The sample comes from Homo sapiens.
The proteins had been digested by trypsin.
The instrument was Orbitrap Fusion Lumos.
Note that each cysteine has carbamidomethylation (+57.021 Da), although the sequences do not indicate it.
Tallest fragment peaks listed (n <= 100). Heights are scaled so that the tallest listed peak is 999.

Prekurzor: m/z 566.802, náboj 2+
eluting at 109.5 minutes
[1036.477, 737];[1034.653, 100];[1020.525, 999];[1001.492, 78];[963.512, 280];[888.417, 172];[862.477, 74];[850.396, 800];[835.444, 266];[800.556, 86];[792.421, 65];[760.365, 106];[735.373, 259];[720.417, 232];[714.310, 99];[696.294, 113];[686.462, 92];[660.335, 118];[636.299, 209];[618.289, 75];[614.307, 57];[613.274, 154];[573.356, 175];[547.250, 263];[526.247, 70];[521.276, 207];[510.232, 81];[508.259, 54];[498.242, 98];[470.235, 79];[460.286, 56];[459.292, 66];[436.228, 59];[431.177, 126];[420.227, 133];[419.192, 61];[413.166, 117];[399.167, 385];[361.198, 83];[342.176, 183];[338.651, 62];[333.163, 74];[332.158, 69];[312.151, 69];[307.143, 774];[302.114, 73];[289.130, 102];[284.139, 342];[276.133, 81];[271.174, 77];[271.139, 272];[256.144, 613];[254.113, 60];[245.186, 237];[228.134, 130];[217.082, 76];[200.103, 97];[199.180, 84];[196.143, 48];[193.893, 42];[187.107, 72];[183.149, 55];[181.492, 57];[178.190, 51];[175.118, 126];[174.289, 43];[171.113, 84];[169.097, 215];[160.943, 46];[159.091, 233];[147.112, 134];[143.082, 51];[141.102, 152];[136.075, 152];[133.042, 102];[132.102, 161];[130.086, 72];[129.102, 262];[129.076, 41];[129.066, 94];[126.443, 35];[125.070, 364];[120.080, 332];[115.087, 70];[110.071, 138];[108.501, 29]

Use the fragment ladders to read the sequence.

The 2+ precursor at m/z 566.802 corresponds to a neutral mass of 1131.589 Da.

y ladder (C-terminus first), start = water + proton (19.018):
y1 132.102: +113.084 = L/I
y2 245.186: +113.084 = L/I
y ion 862.477: +617.291 = an unresolved gap
Remaining mass between the last y ion and MH+: 270.12 = an unresolved gap

b ladder, read from the N-terminal end, beginning with a proton (1.007):
b2 143.082: +142.075 = maybe A + A
b3 271.139: +128.057 = Q
b4 342.176: +71.037 = A
b ion 760.365: +418.189 = an unresolved gap
b ion 888.417: +128.052 = Q
b ion 1001.492: +113.075 = L/I
From the last b ion up to MH+ less water: 113.09 = L/I

These steps get as far as [142.075]QA[418.189]QLL, leaving the gaps open. L is written for L/I.

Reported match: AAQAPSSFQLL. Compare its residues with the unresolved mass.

142.075 = AA (calculated 142.074)
418.189 = PSSF (calculated 418.185)
The peptide's calculated mass is 1131.592 Da.

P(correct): 0.99
Explained peaks:
* 115.087 = a2+
* 120.080 = imm(F)
* 125.070 = b2-H2O+
* 132.102 = y1+
* 143.082 = b2+
* 245.186 = y2+
* 254.113 = b3-NH3+
* 271.139 = b3+
* 342.176 = b4+
* 508.259 = b6-H2O+
* 760.365 = b8+
* 862.477 = y8+
* 888.417 = b9+
* 1001.492 = b10+